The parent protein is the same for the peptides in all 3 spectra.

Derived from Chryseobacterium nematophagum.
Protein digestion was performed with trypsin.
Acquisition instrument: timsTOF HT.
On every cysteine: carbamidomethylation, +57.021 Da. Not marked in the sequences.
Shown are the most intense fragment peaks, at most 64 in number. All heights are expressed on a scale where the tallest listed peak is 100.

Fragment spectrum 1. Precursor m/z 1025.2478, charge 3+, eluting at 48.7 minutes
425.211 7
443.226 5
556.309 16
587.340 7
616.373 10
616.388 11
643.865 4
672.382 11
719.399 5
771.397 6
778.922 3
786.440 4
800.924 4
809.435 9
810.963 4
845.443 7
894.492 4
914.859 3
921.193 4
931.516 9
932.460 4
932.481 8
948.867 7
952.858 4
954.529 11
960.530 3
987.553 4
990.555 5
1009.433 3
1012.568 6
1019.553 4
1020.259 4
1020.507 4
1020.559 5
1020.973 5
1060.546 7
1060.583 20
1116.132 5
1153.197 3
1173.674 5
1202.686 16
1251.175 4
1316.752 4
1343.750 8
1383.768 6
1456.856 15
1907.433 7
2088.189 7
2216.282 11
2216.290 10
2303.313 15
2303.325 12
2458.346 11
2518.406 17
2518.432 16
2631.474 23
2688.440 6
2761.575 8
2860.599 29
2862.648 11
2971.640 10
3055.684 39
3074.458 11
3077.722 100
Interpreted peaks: 2860.60 = y26 | 2631.47 = y24 | 1060.58 = y9 | 2518.41 = y23 | 1202.69 = y22++ | 556.31 = b5 | 1456.86 = y13 | 2303.31 = y21 | 2216.28 = y20 | 2458.35 = b23 | 672.38 = y12++ | 616.37 = y5 | 809.44 = b15++ | 931.52 = y17++ | 1343.75 = y12 | 932.48 = y8 | 845.44 = y7 | 425.21 = b4-H2O | 2088.19 = y19 | 587.34 = y10++ | 1383.77 = b13 | 771.40 = b7 | 443.23 = b4 | 719.40 = b14-NH3++ | 1173.67 = y10 | 1019.55 = prec-NH3+++ | 1251.18 = y23-NH3++ | 894.49 = b17++ | 643.87 = y11++ | 800.92 = b15-NH3++
Matches: {"NVTQINTSKLINGAYIGILKSNDQTIVR": "99%"}

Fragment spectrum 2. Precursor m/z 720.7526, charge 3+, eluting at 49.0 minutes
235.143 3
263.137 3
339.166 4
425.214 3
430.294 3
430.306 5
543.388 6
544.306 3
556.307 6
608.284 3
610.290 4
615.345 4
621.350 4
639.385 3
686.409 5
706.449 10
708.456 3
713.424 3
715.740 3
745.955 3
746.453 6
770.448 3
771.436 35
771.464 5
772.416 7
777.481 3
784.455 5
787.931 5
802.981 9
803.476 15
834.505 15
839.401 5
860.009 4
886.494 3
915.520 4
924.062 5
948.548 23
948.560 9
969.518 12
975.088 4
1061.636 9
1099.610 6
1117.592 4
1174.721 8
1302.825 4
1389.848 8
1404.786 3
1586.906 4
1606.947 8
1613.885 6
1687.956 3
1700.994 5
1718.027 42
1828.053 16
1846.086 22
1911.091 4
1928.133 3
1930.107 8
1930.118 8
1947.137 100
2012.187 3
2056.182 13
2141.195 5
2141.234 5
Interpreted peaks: 1947.14 = y18 | 1718.03 = y16 | 948.55 = y9 | 1846.09 = y17 | 1828.05 = y17-H2O | 803.48 = y15++ isotope | 834.51 = y8 | 969.52 = b9-NH3 | 706.45 = y6 | 802.98 = y15++ | 1061.64 = y10 | 1174.72 = y11 | 1930.11 = y18-NH3 | 1389.85 = y13 | 556.31 = b5 | 543.39 = y5 | 1099.61 = b10 | 1700.99 = y16-NH3 | 430.31 = y4 | 686.41 = y13-H2O++ | 1302.83 = y12 | 1586.91 = y15-H2O | 425.21 = b4-H2O | 745.96 = y14++ | 777.48 = y7
Matches: {"NVTQINTSKLINGAYIGILK": "99%"}

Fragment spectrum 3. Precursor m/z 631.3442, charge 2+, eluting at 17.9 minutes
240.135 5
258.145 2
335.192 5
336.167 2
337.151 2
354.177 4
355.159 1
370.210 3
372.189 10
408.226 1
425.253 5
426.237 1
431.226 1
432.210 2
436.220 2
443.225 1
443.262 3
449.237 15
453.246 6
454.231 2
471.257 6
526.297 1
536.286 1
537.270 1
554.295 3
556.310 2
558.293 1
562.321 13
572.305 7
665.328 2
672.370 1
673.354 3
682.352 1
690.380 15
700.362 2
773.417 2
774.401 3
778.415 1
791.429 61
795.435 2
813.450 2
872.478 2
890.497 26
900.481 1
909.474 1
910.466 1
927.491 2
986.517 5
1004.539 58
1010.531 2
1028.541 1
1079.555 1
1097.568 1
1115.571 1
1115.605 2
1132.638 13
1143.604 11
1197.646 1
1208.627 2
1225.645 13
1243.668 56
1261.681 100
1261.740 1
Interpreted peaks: 1261.68 = prec | 791.43 = y7 | 1004.54 = y9 | 890.50 = y8 | 449.24 = y4 | 690.38 = y6 | 1132.64 = y10 | 562.32 = y5 | 372.19 = b3 | 572.31 = b5 | 453.25 = b4-H2O | 471.26 = b4 | 240.14 = b2-H2O | 335.19 = y3 | 354.18 = b3-H2O | 673.35 = y6-NH3 | 443.26 = a4 | 554.30 = b5-H2O | 774.40 = y7-NH3 | 795.44 = b7-H2O | 813.45 = b7 | 773.42 = y7-H2O | 454.23 = b4-NH3 | 258.15 = b2 | 872.48 = y8-H2O | 1010.53 = b9-H2O | 1115.61 = y10-NH3 | 432.21 = y4-NH3 | 700.36 = b6 | 927.49 = b8 | 443.23 = internal-NVTQ | 682.35 = b6-H2O | 1028.54 = b9 | 672.37 = y6-H2O | 558.29 = b10++ | 431.23 = y4-H2O | 355.16 = b3-NH3 | 1115.57 = b10 | 910.47 = b8-NH3 | 909.47 = b8-H2O | 1097.57 = b10-H2O
Matches: {"EKNVTQINTSK": "99%"}

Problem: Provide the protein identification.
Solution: T9SS C-terminal target domain-containing protein (D1632_10965, A0A3M7LF37).

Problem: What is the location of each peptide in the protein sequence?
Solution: EKNVTQINTSK (358-368), NVTQINTSKLINGAYIGILK (360-379), NVTQINTSKLINGAYIGILKSNDQTIVR (360-387).

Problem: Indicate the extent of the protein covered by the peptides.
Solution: A total of 30 of 393 residues (8%).